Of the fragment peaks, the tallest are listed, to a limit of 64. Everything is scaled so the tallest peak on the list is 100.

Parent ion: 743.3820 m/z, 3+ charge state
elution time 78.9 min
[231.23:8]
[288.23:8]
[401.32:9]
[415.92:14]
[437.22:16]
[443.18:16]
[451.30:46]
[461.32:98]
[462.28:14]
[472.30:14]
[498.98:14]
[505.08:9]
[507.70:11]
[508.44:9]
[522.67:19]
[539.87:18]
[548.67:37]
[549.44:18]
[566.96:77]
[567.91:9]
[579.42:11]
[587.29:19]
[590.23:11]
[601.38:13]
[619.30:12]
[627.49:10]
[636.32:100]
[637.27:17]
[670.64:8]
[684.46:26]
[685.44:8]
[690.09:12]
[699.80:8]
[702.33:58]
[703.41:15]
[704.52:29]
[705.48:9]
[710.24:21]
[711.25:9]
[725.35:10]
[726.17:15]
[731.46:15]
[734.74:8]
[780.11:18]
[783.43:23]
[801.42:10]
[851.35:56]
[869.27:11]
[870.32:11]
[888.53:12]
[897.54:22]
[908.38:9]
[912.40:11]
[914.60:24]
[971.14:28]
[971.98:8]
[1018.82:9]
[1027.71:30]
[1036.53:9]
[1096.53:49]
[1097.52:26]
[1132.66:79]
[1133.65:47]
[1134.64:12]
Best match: (+304.21)-RPSANC(+47.98)DPFSVTEALIR
Chance of being right: 85%
Next best: something else (15%)
Modifications: a TMTpro tag on the N-terminus and trioxidation on C6 | Intensity explained: 53% | Bonds covered: 11 of 16 | Source protein: Glutamine synthetase (GLUL, P15104) | Protein positions: 341-357 | Species: Homo sapiens | Observed mass: 2227.124 Da | Residues the ladder does not order: P2-N5, C6-D7, P8-F9
Assignments:
[231.23:8] [b1++]
[288.23:8] [y2]
[401.32:9] [y3]
[415.92:14] [b5++]
[437.22:16] [none]
[443.18:16] [none]
[451.30:46] [none]
[461.32:98] [b1]
[462.28:14] [b1 13C]
[472.30:14] [y4]
[498.98:14] [none]
[505.08:9] [none]
[507.70:11] [none]
[508.44:9] [none]
[522.67:19] [none]
[539.87:18] [none]
[548.67:37] [b7++]
[549.44:18] [none]
[566.96:77] [y10++]
[567.91:9] [none]
[579.42:11] [none]
[587.29:19] [none]
[590.23:11] [none]
[601.38:13] [y5]
[619.30:12] [none]
[627.49:10] [b3-H2O]
[636.32:100] [none]
[637.27:17] [none]
[670.64:8] [none]
[684.46:26] [y6-H2O]
[685.44:8] [y6-H2O 13C]
[690.09:12] [none]
[699.80:8] [y12++]
[702.33:58] [y6]
[703.41:15] [y6 13C]
[704.52:29] [none]
[705.48:9] [none]
[710.24:21] [none]
[711.25:9] [none]
[725.35:10] [none]
[726.17:15] [none]
[731.46:15] [none]
[734.74:8] [none]
[780.11:18] [none]
[783.43:23] [y7-H2O or y14-H2O++]
[801.42:10] [y7]
[851.35:56] [none]
[869.27:11] [none]
[870.32:11] [none]
[888.53:12] [y8]
[897.54:22] [none]
[908.38:9] [none]
[912.40:11] [none]
[914.60:24] [b14++]
[971.14:28] [b15++]
[971.98:8] [none]
[1018.82:9] [none]
[1027.71:30] [b16++]
[1036.53:9] [none]
[1096.53:49] [b7]
[1097.52:26] [b7 13C]
[1132.66:79] [y10]
[1133.65:47] [y10 13C]
[1134.64:12] [none]

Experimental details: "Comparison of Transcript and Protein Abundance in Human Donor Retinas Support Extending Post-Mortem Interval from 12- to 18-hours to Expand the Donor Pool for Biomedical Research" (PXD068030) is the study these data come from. Sample organism: Homo sapiens. The sample: material: retina (macular punch inferior to fovea); mixed in multiplex: post-mortem interval 12 h and 18 h, 7 donors; fraction: high pH fraction 24% acetonitrile. Cleavage enzyme: trypsin. Fragment spectra were generated by CID and measured on Orbitrap Eclipse. MS2 resolution: low (0.5 m/z tolerance).